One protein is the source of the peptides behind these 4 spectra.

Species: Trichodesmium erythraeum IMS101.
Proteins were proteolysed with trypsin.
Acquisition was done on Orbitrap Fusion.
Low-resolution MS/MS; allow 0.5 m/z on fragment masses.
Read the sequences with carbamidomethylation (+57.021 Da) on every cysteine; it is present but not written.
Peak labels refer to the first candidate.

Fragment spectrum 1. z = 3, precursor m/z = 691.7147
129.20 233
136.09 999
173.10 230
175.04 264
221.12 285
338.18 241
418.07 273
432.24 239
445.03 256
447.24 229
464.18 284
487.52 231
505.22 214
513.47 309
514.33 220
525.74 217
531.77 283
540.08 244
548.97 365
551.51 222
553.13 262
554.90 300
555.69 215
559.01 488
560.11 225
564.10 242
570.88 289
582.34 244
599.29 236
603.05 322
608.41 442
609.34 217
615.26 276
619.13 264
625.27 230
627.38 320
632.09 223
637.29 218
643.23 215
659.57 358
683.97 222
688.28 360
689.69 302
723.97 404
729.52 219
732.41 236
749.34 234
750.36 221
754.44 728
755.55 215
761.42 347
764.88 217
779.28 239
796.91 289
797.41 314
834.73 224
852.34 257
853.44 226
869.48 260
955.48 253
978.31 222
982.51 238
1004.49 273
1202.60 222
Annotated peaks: {"754.44": "y6", "869.48": "y7 +D", "982.51": "y8 +L", "761.42": "y12^2", "797.41": "y13^2 +A", "531.77": "y13^3", "221.12": "b2 +YG", "978.31": "b8", "603.05": "b10^2 +IL", "643.23": "b16^3", "136.09": "imm. Y", "755.55": "y6 iso1"}
Call: YGFIAHECILDLRPLKK - 0.99

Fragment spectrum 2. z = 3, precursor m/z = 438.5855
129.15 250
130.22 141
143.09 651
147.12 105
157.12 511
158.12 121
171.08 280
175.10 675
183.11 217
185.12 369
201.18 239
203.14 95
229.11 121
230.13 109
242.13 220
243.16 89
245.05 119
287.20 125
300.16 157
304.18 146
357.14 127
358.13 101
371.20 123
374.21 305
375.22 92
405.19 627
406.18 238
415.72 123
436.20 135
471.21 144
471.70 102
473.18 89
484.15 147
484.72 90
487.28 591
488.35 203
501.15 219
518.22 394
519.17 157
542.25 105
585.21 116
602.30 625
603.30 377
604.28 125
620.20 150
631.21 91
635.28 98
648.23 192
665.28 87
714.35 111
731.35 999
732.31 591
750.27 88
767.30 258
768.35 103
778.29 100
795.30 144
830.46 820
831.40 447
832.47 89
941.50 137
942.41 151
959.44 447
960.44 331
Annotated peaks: {"175.10": "y1 +R", "374.21": "y3 +AK", "487.28": "y4 +I", "602.30": "y5 +D", "731.35": "y6 +E", "830.46": "y7 +V", "415.72": "y7^2", "959.44": "y8 +E", "185.12": "b2 +LA", "242.13": "b3 +G", "484.15": "b5 +IE", "714.35": "y6-NH3", "941.50": "y8-H2O", "942.41": "y8-NH3", "405.19": "b8-H2O^2", "157.12": "a2", "471.21": "b9^2 or y8-H2O^2", "375.22": "y3 iso1", "488.35": "y4 iso1", "732.31": "y6 iso1", "831.40": "y7 iso1", "960.44": "y8 iso1"}
Call: LAGIEVEDIAKR - 0.99

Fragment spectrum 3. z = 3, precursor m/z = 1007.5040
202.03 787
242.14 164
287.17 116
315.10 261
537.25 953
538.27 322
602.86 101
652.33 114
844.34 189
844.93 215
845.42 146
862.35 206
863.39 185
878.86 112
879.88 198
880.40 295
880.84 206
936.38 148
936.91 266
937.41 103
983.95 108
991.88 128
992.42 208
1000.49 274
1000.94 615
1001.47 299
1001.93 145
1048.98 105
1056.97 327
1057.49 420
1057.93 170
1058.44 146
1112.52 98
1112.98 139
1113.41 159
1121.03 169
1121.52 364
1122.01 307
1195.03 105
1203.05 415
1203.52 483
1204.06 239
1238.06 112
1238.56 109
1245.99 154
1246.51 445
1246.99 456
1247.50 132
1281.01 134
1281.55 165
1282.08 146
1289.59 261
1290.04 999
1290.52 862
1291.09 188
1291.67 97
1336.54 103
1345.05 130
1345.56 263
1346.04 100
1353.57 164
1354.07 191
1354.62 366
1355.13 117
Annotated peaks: {"537.25": "y4", "652.33": "y5 +D", "862.35": "y7 +PI", "1203.52": "y10 +GQR", "879.88": "y15^2", "936.91": "y16^2 +L", "1000.94": "y17^2 +Q", "1057.49": "y18^2 +I", "1121.52": "y19^2 +Q", "1203.05": "y20^2 +Y", "1246.51": "y21^2 +S", "1290.04": "y22^2 +S", "1354.07": "y23^2 +Q", "202.03": "b2 +SN", "315.10": "b3 +I", "287.17": "a3", "844.34": "y14^2 or y7-H2O", "538.27": "y4 iso1"}
Call: SNIQSSYQIQLANQNQGQRPIDFSQR - 0.99

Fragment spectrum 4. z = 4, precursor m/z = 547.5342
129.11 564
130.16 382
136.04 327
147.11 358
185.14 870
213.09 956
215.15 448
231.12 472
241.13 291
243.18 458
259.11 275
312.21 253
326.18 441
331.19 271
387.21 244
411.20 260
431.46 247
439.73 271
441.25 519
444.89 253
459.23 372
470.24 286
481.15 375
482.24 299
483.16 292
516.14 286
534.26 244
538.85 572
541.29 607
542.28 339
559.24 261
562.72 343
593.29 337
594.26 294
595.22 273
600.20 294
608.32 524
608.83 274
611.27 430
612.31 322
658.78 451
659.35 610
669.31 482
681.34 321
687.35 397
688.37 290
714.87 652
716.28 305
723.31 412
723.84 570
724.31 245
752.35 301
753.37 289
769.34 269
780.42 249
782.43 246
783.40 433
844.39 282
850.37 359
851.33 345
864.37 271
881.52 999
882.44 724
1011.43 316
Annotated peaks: {"147.11": "y1 +K", "716.28": "y6", "844.39": "y7 +K", "516.14": "y9^2 +AD", "387.21": "y10^3 +K", "608.32": "y11^2 +G", "659.35": "y12^2 +T", "439.73": "y12^3", "723.84": "y13^2 +E", "780.42": "y14^2 +I", "687.35": "y18^3", "129.11": "y1-H2O", "470.24": "y4-NH3", "241.13": "b2-NH3"}
Call: QEIEEIETGKADKNDNLLK - 0.99

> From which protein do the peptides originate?
Glycine dehydrogenase (decarboxylating) (gcvP, Q10UY1).

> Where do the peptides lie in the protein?
SNIQSSYQIQLANQNQGQRPIDFSQR (7-32), YGFIAHECILDLRPLKK (822-838), LAGIEVEDIAKR (839-850), QEIEEIETGKADKNDNLLK (894-912).

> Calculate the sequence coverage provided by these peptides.
The covered part amounts to 74 of 974 residues (8%).